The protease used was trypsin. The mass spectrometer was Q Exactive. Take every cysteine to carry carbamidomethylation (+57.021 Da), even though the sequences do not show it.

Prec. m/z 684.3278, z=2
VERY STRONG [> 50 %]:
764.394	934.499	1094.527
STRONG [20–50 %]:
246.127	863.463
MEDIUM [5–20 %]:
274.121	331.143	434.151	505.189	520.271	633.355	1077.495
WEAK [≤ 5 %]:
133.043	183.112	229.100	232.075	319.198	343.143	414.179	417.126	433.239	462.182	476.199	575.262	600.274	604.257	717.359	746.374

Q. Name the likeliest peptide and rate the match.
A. CLCAVMLSNTAK (high, 99%)

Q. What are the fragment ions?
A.
- 1094.527: y(10)
- 764.394: y(7)
- 934.499: y(9)
- 863.463: y(8)
- 246.127: a(2)
- 633.355: y(6)
- 520.271: y(5)
- 434.151: b(3)
- 1077.495: y(10)-NH3
- 274.121: b(2)
- 505.189: b(4)
- 331.143: int(CAV)
- 433.239: y(4)
- 133.043: a(1)
- 462.182: int(CAVM)
- 604.257: b(5)
- 319.198: y(3)
- 232.075: int(CA)

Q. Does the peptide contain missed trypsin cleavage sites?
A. Missed cleavages: none.

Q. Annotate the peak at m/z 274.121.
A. The annotation at m/z 274.121 is b(2), which stands for the first 2 residues (CL), charge 1+.

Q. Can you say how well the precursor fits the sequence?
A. Using the theoretical m/z of 684.3276, one obtains an error of +0.2 ppm.

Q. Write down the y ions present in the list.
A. y3, y4, y5, y6, y7, y8, y9 and y10.